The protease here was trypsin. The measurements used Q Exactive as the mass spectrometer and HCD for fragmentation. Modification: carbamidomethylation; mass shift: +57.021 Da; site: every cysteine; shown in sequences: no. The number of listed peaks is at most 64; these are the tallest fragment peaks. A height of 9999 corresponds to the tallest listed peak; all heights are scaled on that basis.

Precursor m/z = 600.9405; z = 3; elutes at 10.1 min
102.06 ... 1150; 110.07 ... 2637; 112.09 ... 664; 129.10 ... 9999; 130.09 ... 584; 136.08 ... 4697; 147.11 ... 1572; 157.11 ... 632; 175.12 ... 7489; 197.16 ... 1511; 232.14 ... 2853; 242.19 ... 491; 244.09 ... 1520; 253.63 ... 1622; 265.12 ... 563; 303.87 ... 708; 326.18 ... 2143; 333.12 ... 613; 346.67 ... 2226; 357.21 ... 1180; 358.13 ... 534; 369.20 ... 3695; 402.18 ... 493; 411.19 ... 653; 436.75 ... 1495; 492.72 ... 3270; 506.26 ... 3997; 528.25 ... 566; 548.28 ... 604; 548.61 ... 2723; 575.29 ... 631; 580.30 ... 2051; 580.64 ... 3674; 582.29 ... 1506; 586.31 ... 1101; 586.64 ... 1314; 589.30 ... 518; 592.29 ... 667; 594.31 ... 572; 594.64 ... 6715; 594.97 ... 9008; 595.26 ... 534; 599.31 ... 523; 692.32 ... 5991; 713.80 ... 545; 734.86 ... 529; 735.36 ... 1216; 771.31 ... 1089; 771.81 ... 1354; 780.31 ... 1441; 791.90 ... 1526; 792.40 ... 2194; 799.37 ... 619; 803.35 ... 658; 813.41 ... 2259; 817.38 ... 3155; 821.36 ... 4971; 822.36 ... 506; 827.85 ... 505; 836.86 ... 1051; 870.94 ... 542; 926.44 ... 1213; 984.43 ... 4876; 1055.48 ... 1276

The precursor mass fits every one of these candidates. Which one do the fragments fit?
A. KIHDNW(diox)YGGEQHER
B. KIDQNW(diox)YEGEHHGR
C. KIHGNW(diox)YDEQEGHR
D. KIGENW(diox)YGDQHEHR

Selected: B, KIDQNW(diox)YEGEHHGR. The b and y ion matches total 4 for A, 17 for B, 5 for C and 6 for D.

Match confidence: probable
Fragment matches: {"102.06": "imm. E", "110.07": "imm. H", "112.09": "imm. R-NH3", "136.08": "imm. Y", "157.11": "y(1)-H2O", "175.12": "y(1)", "232.14": "y(2)", "242.19": "b(2)", "244.09": "int. DQ", "253.63": "y(4)^2", "333.12": "int. NW(diox)", "346.67": "y(6)^2", "357.21": "b(3)", "358.13": "int. DQN", "369.20": "y(3)", "402.18": "y(7)-H2O^2", "411.19": "y(7)^2", "492.72": "y(8)^2", "506.26": "y(4)", "582.29": "b(5)-NH3", "595.26": "parent-NH3^3", "599.31": "b(5)", "692.32": "y(6)", "713.80": "y(11)-H2O^2", "771.31": "y(12)-H2O^2", "771.81": "y(12)-H2O^2+i", "780.31": "y(12)^2", "799.37": "b(6)-H2O", "803.35": "y(7)-H2O", "817.38": "b(6)", "821.36": "y(7)", "827.85": "y(13)-H2O^2", "836.86": "y(13)^2", "984.43": "y(8)"}